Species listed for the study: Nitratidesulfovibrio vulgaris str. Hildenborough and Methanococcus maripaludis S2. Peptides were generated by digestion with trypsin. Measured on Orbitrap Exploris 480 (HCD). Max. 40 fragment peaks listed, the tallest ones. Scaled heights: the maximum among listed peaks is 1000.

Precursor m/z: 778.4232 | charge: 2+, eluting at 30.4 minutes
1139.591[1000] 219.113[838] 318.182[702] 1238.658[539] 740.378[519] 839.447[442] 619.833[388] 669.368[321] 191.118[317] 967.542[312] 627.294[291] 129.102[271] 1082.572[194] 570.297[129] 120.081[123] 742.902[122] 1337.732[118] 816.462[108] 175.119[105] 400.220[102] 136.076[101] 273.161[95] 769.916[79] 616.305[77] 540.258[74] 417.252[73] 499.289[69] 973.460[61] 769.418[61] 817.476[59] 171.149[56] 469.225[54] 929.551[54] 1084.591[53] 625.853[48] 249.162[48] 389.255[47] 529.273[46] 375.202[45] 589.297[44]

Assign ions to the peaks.
175.119 y1; 469.225 y3; 540.258 y4; 627.294 y5; 740.378 y6; 839.447 y7; 967.542 y8; 1082.572 y9; 1139.591 y10; 570.297 y10(2+); 1238.658 y11; 619.833 y11(2+); 1337.732 y12; 669.368 y12(2+); 742.902 y13(2+); 219.113 b2; 318.182 b3; 417.252 b4; 589.297 b6; 816.462 b8; 929.551 b9; 400.220 b8-17(2+); 191.118 a2; 389.255 a4; 769.418 prec-18(2+); 120.081 immonium F; 136.076 immonium Y; 769.916 prec-18(2+) M+1

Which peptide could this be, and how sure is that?
* AFVVGDKVISAMYR, confident

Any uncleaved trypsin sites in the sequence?
1 found, after K7.

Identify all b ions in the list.
b2, b3, b4, b6, b8 and b9.

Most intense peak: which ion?
At m/z 1139.591 the ion is y10, which denotes the last 10 residues (GDKVISAMYR), charge 1+.

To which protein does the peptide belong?
Tetrahydromethanopterin:alpha-L-glutamate ligase (mptN, Q6LZC7, Methanococcus maripaludis), residues 191 to 204.